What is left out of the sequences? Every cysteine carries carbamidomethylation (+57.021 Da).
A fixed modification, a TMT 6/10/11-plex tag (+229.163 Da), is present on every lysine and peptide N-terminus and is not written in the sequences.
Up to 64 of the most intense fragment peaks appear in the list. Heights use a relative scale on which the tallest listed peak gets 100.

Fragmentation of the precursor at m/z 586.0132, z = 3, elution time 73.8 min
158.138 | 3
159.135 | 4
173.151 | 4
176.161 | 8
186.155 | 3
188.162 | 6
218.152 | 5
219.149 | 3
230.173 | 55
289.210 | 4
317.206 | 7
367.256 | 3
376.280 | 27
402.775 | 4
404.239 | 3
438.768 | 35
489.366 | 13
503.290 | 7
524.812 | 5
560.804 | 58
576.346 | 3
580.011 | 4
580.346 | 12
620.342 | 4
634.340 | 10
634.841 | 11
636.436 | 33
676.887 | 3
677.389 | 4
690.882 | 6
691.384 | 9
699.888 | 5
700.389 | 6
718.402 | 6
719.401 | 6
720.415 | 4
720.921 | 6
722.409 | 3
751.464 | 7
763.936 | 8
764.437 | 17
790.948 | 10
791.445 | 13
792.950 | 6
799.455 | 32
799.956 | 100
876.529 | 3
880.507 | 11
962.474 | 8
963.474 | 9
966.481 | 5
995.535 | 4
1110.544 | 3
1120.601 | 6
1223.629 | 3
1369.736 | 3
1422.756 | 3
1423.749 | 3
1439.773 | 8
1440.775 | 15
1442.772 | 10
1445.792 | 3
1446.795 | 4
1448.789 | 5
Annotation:
| m/z | ion |
|---|---|
| 230.173 | cleaved tag |
| 289.210 | a1+ |
| 317.206 | b1+ |
| 376.280 | y1+ |
| 404.239 | b2+ |
| 438.768 | b4++ |
| 489.366 | y2+ |
| 503.290 | b5++ |
| 560.804 | b6++ |
| 580.011 | prec-H2O+++ |
| 634.340 | b7++ |
| 634.841 | b7++ M+1 |
| 636.436 | y3+ |
| 690.882 | b8++ |
| 691.384 | b8++ M+1 |
| 720.415 | y8++ |
| 720.921 | y8++ M+1 |
| 751.464 | y4+ |
| 876.529 | b4+ |
| 880.507 | y5+ |
| 995.535 | y6+ |
| 1120.601 | b6+ |
Candidate: SSKDEDFLK [secure]
Mass error: +8.8 ppm
Matched intensity: 46%
Source protein: Cobyrinic acid ac-diamide synthase (Dhaf_2799, B8FXA4)
Order taken from the database: none

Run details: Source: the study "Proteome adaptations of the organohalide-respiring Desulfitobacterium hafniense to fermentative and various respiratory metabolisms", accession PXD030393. This sample is of Desulfitobacterium hafniense DCB-2 origin. Conditions of this sample: strain: DCB-2; material: cells; extract: OFF-Gel peptide fraction; fraction: 02. The proteins had been digested by trypsin. Peptides were fragmented with HCD and the spectra were recorded on Orbitrap Fusion Lumos.